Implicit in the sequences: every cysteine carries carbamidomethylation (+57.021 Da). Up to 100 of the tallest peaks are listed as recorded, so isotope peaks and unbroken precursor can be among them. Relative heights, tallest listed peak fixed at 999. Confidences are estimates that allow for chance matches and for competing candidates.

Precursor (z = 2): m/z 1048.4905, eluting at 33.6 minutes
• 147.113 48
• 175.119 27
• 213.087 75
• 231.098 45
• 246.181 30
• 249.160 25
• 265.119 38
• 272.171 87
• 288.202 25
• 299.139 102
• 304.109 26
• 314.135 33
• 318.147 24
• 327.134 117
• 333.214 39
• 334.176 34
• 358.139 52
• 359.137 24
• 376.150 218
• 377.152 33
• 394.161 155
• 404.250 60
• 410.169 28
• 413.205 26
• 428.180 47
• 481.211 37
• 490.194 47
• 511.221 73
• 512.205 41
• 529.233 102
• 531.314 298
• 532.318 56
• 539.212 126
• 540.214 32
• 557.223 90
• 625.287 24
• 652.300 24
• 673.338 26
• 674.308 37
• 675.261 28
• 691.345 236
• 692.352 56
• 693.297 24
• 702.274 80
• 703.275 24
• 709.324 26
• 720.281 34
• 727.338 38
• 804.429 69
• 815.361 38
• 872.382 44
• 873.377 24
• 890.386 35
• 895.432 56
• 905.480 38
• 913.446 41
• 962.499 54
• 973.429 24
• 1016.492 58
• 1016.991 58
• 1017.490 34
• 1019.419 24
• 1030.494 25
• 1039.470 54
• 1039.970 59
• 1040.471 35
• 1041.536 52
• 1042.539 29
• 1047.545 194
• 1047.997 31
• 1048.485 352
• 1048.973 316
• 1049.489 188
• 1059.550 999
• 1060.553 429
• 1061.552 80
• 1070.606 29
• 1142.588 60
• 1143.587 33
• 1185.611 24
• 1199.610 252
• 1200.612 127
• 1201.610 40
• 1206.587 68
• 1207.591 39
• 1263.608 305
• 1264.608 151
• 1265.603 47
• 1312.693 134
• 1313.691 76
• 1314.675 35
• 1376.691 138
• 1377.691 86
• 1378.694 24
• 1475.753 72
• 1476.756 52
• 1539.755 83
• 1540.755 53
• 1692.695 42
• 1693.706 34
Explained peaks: 147.113 y1 +K | 246.181 y2 +V | 333.214 y3 +S | 531.314 y5 +PT | 691.345 y6 +C | 804.429 y7 +I | 905.480 y8 +T | 962.499 y9 +G | 1059.550 y10 +P | 1206.587 y11 +M[+15.9949] | 1263.608 y12 +G | 1376.691 y13 +L | 1539.755 y14 +Y | 231.098 b2 +ET | 394.161 b3 +Y | 557.223 b4 +Y | 720.281 b5 +Y | 890.386 b7 +LG | 673.338 y6-H2O | 1041.536 y10-H2O | 1142.588 y11-CH4SO | 1199.610 y12-CH4SO | 1312.693 y13-CH4SO | 1475.753 y14-CH4SO | 213.087 b2-H2O | 376.150 b3-H2O | 539.212 b4-H2O | 702.274 b5-H2O | 815.361 b6-H2O | 872.382 b7-H2O | 973.429 b8-CH4SO | 1019.419 b8-H2O | 529.233 a4 | 1016.492 prec-CH4SO²⁺ | 1048.485 prec²⁺ | 265.119 int TY | 299.139 int YY-CO | 318.147 int LGM[+15.9949] | 327.134 int YY | 334.176 int YLG | 359.137 int CPT | 410.169 int TYY-H2O | 428.180 int TYY | 481.211 int YLGM[+15.9949] | 490.194 int YYY | 377.152 b3-H2O M+1 | 532.318 y5 M+1 | 540.214 b4-H2O M+1 | 692.352 y6 M+1 | 703.275 b5-H2O M+1 | 873.377 b7-H2O M+1 | 1016.991 prec-CH4SO²⁺ M+1 | 1017.490 prec-CH4SO²⁺ M+2 | 1042.539 y10-H2O M+1 | 1060.553 y10 M+1 | 1061.552 y10 M+2 | 1143.587 y11-CH4SO M+1 | 1200.612 y12-CH4SO M+1 | 1201.610 y12-CH4SO M+2 | 1207.591 y11 M+1 | 1264.608 y12 M+1 | 1265.603 y12 M+2 | 1313.691 y13-CH4SO M+1 | 1377.691 y13 M+1 | 1378.694 y13 M+2 | 1476.756 y14-CH4SO M+1 | 1540.755 y14 M+1
Sequence: ETYYYLGM[+15.9949]PGTICPTSVK - almost certain, 99%
Modified residues: oxidation on M8
Chemical formula: C94H142N20O30S2
Theoretical neutral mass: 2094.9642 Da
Share of listed intensity explained: 78%
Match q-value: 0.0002
Order not shown by the fragments: E1-T2, P14-T15

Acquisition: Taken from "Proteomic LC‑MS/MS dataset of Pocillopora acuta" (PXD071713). The sample was prepared from Pocillopora acuta. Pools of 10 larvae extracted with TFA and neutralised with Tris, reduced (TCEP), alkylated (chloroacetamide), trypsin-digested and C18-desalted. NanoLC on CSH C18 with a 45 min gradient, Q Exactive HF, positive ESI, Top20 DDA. Sample conditions: material: whole larvae (pool of 10); time: stage 4 settler. The proteins had been digested by trypsin. Acquired on Q Exactive HF with HCD.